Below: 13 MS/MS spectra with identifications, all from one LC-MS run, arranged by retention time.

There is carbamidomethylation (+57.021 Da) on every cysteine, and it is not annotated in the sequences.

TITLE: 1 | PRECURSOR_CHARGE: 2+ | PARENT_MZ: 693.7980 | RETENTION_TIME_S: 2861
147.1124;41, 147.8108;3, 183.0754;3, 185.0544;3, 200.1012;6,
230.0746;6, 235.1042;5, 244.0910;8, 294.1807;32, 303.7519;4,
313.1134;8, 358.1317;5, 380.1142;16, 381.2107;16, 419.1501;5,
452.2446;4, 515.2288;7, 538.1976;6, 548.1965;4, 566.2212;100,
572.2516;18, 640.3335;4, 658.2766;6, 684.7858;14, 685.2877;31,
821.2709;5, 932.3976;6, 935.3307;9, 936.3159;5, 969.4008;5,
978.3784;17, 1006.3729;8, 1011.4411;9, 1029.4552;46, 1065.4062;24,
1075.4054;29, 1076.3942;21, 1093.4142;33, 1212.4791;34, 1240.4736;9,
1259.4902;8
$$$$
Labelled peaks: 147.1124 (y1), 294.1807 (y2), 381.2107 (y3), 452.2446 (y4), 932.3976 (y8), 1029.4552 (y9), 515.2288 (y9(2+)), 572.2516 (y10(2+)), 658.2766 (y12(2+)), 244.0910 (b3), 358.1317 (b4), 935.3307 (b9), 1006.3729 (b10), 1093.4142 (b11), 1240.4736 (b12), 1011.4411 (y9-H2O), 1075.4054 (b11-H2O), 1076.3942 (b11-NH3), 978.3784 (a10), 1065.4062 (a11), 1212.4791 (a12), 684.7858 (p-H2O(2+)), 685.2877 (p-NH3(2+)), 230.0746 (int DN), 235.1042 (int SF)
Ranking:
1. AGDNPENTNASFK with a sodium ion in place of a proton (+21.982 Da) (unlocalised) - probable

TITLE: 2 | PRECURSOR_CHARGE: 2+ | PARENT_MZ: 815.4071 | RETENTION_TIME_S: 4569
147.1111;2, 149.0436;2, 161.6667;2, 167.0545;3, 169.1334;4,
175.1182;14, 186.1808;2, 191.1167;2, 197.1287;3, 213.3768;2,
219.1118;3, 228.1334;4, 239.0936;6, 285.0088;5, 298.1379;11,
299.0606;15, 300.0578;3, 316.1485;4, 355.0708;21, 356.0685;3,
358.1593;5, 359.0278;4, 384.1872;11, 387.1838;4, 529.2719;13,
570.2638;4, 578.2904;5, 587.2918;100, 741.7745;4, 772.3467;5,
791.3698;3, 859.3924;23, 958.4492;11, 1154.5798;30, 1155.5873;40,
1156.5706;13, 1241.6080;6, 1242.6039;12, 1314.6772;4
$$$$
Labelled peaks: 175.1182 (y1), 529.2719 (y4), 772.3467 (y6), 859.3924 (y7), 958.4492 (y8), 1154.5798 (y10), 1241.6080 (y11), 316.1485 (b3), 387.1838 (b4), 298.1379 (b3-H2O), 1155.5873 (y10+i), 1242.6039 (y11+i)
Ranking:
1. DSLASPVVSNEPQER selected as M+2 - secure
Calculated mass: 1626.7849 Da

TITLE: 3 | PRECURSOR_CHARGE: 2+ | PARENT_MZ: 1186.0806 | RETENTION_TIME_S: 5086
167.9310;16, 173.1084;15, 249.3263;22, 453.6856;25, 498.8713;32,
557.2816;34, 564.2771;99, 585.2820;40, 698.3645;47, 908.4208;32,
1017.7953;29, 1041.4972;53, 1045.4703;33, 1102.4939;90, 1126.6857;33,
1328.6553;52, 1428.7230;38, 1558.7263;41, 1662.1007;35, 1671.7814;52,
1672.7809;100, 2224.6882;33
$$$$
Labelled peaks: 564.2771 (y4), 908.4208 (y7), 1045.4703 (y8), 1102.4939 (y9), 1328.6553 (y11), 1671.7814 (y14), 585.2820 (b5), 698.3645 (b6), 1041.4972 (b9), 557.2816 (a5), 1672.7809 (y14+i)
Ranking:
1. FAQTHIDEVIIGHTNEPEYR selected as M+2 - probable
Calculated mass: 2368.1448 Da

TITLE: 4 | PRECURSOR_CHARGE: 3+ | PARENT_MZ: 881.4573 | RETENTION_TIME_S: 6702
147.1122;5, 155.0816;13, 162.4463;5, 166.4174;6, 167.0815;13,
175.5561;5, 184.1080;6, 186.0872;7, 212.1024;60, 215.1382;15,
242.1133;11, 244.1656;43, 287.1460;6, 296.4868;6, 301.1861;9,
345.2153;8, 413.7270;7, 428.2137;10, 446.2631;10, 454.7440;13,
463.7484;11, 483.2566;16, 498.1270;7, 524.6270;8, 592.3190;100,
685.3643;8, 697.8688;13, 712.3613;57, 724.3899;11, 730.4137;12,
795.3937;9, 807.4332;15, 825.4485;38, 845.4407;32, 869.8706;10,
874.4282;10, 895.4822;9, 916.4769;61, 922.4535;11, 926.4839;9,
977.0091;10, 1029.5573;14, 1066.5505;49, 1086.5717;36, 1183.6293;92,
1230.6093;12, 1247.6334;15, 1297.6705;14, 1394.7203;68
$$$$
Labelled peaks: 147.1122 (y1), 244.1656 (y2), 345.2153 (y3), 446.2631 (y4), 730.4137 (y7), 845.4407 (y8), 916.4769 (y9), 1029.5573 (y10), 1086.5717 (y11), 1183.6293 (y12), 592.3190 (y12(2+)), 1297.6705 (y13), 1394.7203 (y14), 697.8688 (y14(2+)), 428.2137 (b5), 712.3613 (b9), 825.4485 (b10), 926.4839 (b11), 1247.6334 (b14), 807.4332 (b10-H2O), 1066.5505 (b13-H2O), 155.0816 (int PG), 184.1080 (int PN-CO), 186.0872 (int NA), 212.1024 (int PN), 215.1382 (int LT)
Ranking:
1. TPTGAAGGVLTGTYPNPGLADNAVTTPK selected as M+1 - secure
Calculated mass: 2640.3395 Da

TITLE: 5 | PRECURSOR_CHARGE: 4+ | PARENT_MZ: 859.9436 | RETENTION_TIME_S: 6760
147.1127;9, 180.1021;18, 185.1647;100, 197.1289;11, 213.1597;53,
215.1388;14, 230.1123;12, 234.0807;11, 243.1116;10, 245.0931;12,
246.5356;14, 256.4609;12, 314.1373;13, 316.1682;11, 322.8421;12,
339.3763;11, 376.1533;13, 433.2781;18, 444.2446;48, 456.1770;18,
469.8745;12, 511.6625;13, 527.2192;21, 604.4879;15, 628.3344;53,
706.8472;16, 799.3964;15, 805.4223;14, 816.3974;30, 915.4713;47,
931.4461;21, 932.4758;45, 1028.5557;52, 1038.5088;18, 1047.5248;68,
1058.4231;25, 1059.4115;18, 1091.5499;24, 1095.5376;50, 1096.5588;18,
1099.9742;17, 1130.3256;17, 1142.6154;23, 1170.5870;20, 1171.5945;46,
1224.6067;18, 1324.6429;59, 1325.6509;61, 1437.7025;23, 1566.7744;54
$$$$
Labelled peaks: 147.1127 (y1), 433.2781 (y4), 932.4758 (y9), 1095.5376 (y10), 1324.6429 (y12), 1566.7744 (y14), 1047.5248 (y19(2+)), 213.1597 (b2), 816.3974 (b7), 915.4713 (b8), 1028.5557 (b9), 1142.6154 (b10), 628.3344 (b11(2+)), 1038.5088 (y19-H2O(2+)), 185.1647 (a2), 197.1289 (int TI-H2O), 215.1388 (int TI), 230.1123 (int TQ), 314.1373 (int PDT), 1325.6509 (y12+i)
Ranking:
1. IVMSDRNVLNLSPDTTIEITQYQNDAATGKK selected as M+1 - probable
Calculated mass: 3434.7351 Da

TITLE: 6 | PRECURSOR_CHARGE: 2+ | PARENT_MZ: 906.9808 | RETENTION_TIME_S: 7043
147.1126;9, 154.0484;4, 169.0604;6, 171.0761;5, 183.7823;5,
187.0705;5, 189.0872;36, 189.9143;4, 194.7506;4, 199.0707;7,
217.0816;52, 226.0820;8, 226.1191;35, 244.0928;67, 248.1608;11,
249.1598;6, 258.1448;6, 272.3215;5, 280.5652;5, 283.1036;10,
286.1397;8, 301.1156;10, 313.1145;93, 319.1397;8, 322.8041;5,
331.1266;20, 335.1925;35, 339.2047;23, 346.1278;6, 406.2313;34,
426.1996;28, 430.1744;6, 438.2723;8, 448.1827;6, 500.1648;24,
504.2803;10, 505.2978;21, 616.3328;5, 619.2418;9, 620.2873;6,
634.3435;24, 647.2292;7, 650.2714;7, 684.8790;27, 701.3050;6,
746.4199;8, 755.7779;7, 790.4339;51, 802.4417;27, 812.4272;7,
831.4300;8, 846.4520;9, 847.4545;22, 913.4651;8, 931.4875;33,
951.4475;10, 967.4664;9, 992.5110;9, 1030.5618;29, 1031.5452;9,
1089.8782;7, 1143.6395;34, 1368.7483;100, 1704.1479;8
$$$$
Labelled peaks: 147.1126 (y1), 504.2803 (y4), 802.4417 (y7), 931.4875 (y8), 1030.5618 (y9), 1143.6395 (y10), 1368.7483 (y12), 684.8790 (y12(2+)), 244.0928 (b2), 331.1266 (b3), 258.1448 (y2-NH3), 913.4651 (y8-H2O), 226.0820 (b2-H2O), 313.1145 (b3-H2O), 426.1996 (b4-H2O), 992.5110 (b9-H2O), 169.0604 (int EG-H2O), 187.0705 (int EG), 189.0872 (int ES-CO), 199.0707 (int ES-H2O), 217.0816 (int ES), 226.1191 (int PQ), 286.1397 (int VEG), 339.2047 (int LPQ), 438.2723 (int PQLV)
Ranking:
1. NESLPQLVEGLQTQQK selected as M+1 - secure
Calculated mass: 1810.9425 Da

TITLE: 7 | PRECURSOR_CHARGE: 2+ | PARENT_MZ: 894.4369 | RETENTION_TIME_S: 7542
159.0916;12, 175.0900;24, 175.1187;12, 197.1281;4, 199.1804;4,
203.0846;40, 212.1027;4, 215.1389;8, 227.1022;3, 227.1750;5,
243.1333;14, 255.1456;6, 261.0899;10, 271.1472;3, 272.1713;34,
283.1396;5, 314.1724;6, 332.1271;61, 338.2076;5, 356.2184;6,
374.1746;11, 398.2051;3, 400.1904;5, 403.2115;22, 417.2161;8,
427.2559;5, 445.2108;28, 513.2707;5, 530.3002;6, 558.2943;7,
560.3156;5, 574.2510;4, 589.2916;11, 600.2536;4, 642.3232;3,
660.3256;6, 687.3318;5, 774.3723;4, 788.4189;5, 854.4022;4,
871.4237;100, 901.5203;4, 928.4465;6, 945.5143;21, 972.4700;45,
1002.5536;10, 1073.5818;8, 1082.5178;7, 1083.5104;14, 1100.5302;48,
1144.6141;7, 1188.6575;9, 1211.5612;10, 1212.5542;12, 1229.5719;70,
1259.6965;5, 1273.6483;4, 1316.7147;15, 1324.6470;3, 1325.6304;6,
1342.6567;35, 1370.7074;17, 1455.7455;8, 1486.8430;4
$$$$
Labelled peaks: 175.1187 (y1), 272.1713 (y2), 403.2115 (y3), 589.2916 (y4), 660.3256 (y5), 774.3723 (y6), 871.4237 (y7), 972.4700 (y8), 1100.5302 (y9), 1229.5719 (y10), 1342.6567 (y11), 1455.7455 (y12), 203.0846 (b2), 332.1271 (b3), 445.2108 (b4), 558.2943 (b5), 687.3318 (b6), 255.1456 (y2-NH3), 854.4022 (y7-NH3), 1082.5178 (y9-H2O), 1083.5104 (y9-NH3), 1211.5612 (y10-H2O), 1212.5542 (y10-NH3), 1324.6470 (y11-H2O), 1325.6304 (y11-NH3), 175.0900 (a2), 417.2161 (a4), 530.3002 (a5), 199.1804 (int LL-CO), 212.1027 (int PN), 215.1389 (int EL-CO), 227.1750 (int LL), 243.1333 (int EL), 261.0899 (int ME), 283.1396 (int PNA), 338.2076 (int ELL-H2O), 356.2184 (int ELL), 374.1746 (int MEL), 159.0916 (immonium W)
Ranking:
1. AMELLEQTPNAWMPR selected as M+1 - secure
Calculated mass: 1785.8542 Da

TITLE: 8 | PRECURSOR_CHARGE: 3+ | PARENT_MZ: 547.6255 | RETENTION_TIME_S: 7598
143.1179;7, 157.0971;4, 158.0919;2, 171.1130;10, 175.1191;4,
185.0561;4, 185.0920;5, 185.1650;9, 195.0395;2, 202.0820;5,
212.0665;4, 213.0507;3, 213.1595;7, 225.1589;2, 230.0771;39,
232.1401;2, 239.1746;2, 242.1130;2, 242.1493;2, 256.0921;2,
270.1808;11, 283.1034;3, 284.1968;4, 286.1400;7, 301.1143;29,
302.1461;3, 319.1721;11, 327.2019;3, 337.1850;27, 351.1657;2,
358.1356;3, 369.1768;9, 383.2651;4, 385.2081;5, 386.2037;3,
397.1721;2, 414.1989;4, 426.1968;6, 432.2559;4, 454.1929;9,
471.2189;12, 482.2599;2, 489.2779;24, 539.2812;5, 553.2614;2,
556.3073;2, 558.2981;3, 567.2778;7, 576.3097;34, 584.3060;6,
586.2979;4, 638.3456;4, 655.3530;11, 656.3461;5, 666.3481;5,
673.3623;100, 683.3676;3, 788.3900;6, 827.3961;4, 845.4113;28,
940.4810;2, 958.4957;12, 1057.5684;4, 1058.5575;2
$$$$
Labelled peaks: 175.1191 (y1), 232.1401 (y2), 319.1721 (y3), 432.2559 (y4), 489.2779 (y5), 576.3097 (y6), 673.3623 (y7), 337.1850 (y7(2+)), 788.3900 (y8), 845.4113 (y9), 958.4957 (y10), 1057.5684 (y11), 230.0771 (b2), 301.1143 (b3), 414.1989 (b4), 471.2189 (b5), 584.3060 (b6), 683.3676 (b7), 158.0919 (y1-NH3), 302.1461 (y3-NH3), 558.2981 (y6-H2O), 655.3530 (y7-H2O), 827.3961 (y9-H2O), 940.4810 (y10-H2O), 212.0665 (b2-H2O), 213.0507 (b2-NH3), 283.1034 (b3-H2O), 397.1721 (b4-NH3), 454.1929 (b5-NH3), 567.2778 (b6-NH3), 666.3481 (b7-NH3), 202.0820 (a2), 386.2037 (a4), 556.3073 (a6), 143.1179 (int IG-CO), 157.0971 (int PS-CO), 171.1130 (int IG), 185.0920 (int PS), 185.1650 (int IV-CO), 213.1595 (int IV), 242.1130 (int PSG), 242.1493 (int AIG), 270.1808 (int GIV), 284.1968 (int IGI), 286.1400 (int LGD), 383.2651 (int IGIV), 385.2081 (int VLGD)
Ranking:
1. DNAIGIVLGDPSGISGR - secure
Calculated mass: 1639.8529 Da

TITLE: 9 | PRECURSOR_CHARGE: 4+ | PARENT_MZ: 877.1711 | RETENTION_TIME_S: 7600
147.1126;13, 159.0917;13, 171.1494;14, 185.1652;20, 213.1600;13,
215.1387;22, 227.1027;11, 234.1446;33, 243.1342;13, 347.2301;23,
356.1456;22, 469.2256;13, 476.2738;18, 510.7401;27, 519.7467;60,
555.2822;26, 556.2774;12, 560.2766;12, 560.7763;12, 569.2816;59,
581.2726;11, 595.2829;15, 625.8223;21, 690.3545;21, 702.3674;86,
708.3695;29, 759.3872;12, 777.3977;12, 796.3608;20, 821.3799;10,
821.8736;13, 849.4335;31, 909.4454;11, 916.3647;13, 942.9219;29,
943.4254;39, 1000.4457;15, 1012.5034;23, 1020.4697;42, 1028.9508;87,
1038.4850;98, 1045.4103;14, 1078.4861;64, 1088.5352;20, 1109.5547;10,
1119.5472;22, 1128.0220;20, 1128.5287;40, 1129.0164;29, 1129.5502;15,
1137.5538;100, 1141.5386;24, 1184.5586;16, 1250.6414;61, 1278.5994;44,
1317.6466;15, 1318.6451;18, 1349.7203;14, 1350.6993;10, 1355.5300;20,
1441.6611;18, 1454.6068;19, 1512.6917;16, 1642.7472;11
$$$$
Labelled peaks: 147.1126 (y1), 234.1446 (y2), 347.2301 (y3), 476.2738 (y4), 702.3674 (y6), 849.4335 (y7), 1012.5034 (y8), 1141.5386 (y9), 1278.5994 (y10), 1441.6611 (y11), 1512.6917 (y12), 821.3799 (y13(2+)), 942.9219 (y15(2+)), 1000.4457 (y16(2+)), 1028.9508 (y17(2+)), 1078.4861 (y18(2+)), 1128.0220 (y19(2+)), 1184.5586 (y20(2+)), 243.1342 (b2), 595.2829 (b5), 708.3695 (b6), 1038.4850 (b9), 519.7467 (b9(2+)), 1137.5538 (b10), 569.2816 (b10(2+)), 1250.6414 (b11), 625.8223 (b11(2+)), 1349.7203 (b12), 690.3545 (b6-H2O), 777.3977 (b7-H2O), 1020.4697 (b9-H2O), 510.7401 (b9-H2O(2+)), 1119.5472 (b10-H2O), 560.2766 (b10-H2O(2+)), 560.7763 (b10-NH3(2+)), 215.1387 (a2), 1109.5547 (a10), 185.1652 (int VL-CO), 213.1600 (int VL), 227.1027 (int PE), 356.1456 (int PEE), 159.0917 (immonium W), 943.4254 (y15(2+)+i), 1128.5287 (y19(2+)+i)
Ranking:
1. ELSQHISQDVLVVGDGWEAYHEYFPEELSK selected as M+1 - secure
Calculated mass: 3503.6521 Da

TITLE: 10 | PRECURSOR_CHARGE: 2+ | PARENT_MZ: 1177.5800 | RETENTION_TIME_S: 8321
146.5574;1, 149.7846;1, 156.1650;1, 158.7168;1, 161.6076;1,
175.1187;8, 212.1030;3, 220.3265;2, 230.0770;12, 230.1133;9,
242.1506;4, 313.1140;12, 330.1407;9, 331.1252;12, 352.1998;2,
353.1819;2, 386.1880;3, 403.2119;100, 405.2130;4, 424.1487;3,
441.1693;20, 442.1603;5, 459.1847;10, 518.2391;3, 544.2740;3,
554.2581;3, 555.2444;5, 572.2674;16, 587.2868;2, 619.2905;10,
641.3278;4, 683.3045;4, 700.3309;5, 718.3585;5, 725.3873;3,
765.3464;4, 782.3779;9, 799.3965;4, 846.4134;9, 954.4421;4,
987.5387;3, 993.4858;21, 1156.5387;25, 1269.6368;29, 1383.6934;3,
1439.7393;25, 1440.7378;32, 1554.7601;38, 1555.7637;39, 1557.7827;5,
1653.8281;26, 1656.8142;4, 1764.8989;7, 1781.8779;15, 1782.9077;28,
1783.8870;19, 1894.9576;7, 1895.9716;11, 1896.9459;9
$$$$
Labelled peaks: 175.1187 (y1), 403.2119 (y3), 518.2391 (y4), 619.2905 (y5), 718.3585 (y6), 846.4134 (y7), 993.4858 (y8), 1156.5387 (y9), 1269.6368 (y10), 1439.7393 (y12), 1554.7601 (y13), 1653.8281 (y14), 1781.8779 (y15), 1894.9576 (y16), 230.0770 (b2), 331.1252 (b3), 459.1847 (b4), 572.2674 (b5), 700.3309 (b6), 799.3965 (b7), 386.1880 (y3-NH3), 313.1140 (b3-H2O), 441.1693 (b4-H2O), 442.1603 (b4-NH3), 554.2581 (b5-H2O), 555.2444 (b5-NH3), 683.3045 (b6-NH3), 782.3779 (b7-NH3), 544.2740 (a5), 212.1030 (int TQ-H2O), 230.1133 (int TQ), 242.1506 (int QL), 1440.7378 (y12+i), 1555.7637 (y13+i), 1895.9716 (y16+i)
Ranking:
1. DNTQLQVDGILYFQVTDPMR selected as M+1 - secure
Calculated mass: 2352.1420 Da

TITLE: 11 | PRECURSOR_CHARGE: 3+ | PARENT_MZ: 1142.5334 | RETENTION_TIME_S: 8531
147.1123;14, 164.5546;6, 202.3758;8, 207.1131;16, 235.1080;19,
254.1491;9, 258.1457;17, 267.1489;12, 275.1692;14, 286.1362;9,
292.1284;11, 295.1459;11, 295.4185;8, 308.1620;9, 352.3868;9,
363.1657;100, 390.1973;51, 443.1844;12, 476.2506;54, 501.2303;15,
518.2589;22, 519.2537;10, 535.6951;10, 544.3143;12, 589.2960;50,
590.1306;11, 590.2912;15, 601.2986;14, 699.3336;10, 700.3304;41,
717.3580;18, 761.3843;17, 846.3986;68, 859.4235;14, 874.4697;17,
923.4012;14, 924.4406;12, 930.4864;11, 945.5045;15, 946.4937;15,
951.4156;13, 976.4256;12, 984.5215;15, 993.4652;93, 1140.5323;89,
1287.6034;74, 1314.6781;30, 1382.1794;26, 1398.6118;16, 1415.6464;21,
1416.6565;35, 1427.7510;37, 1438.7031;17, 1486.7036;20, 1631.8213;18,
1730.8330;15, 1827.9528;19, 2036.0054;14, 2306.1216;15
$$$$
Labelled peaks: 147.1123 (y1), 275.1692 (y2), 390.1973 (y3), 518.2589 (y4), 589.2960 (y5), 295.1459 (y5(2+)), 717.3580 (y6), 846.3986 (y7), 993.4652 (y8), 1140.5323 (y9), 1287.6034 (y10), 1415.6464 (y11), 1486.7036 (y12), 235.1080 (b2), 363.1657 (b3), 476.2506 (b4), 761.3843 (b7), 874.4697 (b8), 945.5045 (b9), 258.1457 (y2-NH3), 501.2303 (y4-NH3), 699.3336 (y6-H2O), 700.3304 (y6-NH3), 976.4256 (y8-NH3), 207.1131 (a2), 292.1284 (int YQ), 1416.6565 (y11+i)
Ranking:
1. AYQLLGDLAMLDNNYNEAQFFFEQAQDQK selected as M+1 - probable
Calculated mass: 3423.5718 Da

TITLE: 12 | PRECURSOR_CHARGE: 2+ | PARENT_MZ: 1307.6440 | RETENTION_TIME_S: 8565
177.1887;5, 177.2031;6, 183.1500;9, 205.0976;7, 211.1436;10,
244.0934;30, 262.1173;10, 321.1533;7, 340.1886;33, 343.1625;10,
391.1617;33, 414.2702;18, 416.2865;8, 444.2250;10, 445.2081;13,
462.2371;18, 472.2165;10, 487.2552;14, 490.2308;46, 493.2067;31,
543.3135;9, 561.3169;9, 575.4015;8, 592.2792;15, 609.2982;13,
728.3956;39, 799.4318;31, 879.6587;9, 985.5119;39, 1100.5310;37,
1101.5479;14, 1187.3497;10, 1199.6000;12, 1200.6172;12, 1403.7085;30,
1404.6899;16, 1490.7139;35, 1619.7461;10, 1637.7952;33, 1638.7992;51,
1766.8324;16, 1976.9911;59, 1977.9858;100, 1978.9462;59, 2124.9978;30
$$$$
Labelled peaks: 414.2702 (y4), 543.3135 (y5), 728.3956 (y7), 799.4318 (y8), 985.5119 (y9), 1100.5310 (y10), 1199.6000 (y11), 1403.7085 (y13), 1490.7139 (y14), 1637.7952 (y15), 1766.8324 (y16), 1976.9911 (y18), 205.0976 (b2), 262.1173 (b3), 391.1617 (b4), 490.2308 (b5), 472.2165 (b5-H2O), 462.2371 (a5), 183.1500 (int PL-CO), 211.1436 (int PL), 244.0934 (int GGE), 340.1886 (int PLE), 343.1625 (int GGEV), 487.2552 (int FPLE), 1638.7992 (y15+i), 1977.9858 (y18+i)
Ranking:
1. FGGEVFPLEFSGFVDWAGQEGPLK selected as M+1 - secure
Calculated mass: 2612.2587 Da

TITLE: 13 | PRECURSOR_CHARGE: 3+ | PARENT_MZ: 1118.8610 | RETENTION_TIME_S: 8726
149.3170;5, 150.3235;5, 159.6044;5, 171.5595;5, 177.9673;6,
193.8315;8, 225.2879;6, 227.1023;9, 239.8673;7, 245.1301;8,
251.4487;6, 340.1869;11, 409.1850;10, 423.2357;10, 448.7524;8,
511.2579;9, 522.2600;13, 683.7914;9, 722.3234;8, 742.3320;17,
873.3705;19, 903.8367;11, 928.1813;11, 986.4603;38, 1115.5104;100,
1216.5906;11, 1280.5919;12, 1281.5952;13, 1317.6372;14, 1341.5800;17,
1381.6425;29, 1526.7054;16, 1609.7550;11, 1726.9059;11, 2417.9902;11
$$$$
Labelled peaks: 522.2600 (y4), 1280.5919 (y11), 1381.6425 (y12), 1609.7550 (y14), 409.1850 (b4), 742.3320 (b6), 873.3705 (b7), 986.4603 (b8), 1115.5104 (b9), 1341.5800 (b11), 1216.5906 (y11-CH4SO), 1317.6372 (y12-CH4SO), 227.1023 (int EP), 340.1869 (int IEP), 1281.5952 (y11+i)
Ranking:
1. HAAEFWMIEPEIAFADLTANMELAEDM(+15.99)IK selected as M+2 - probable
Calculated mass: 3351.5502 Da

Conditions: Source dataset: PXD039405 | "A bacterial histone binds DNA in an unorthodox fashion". Sample details: organism: Bdellovibrio bacteriovorus; material: cells; extract: whole cell extract; method: Q Exactive, HCD, 120 min gradient. The proteins had been digested by trypsin. Fragment ions were generated by HCD.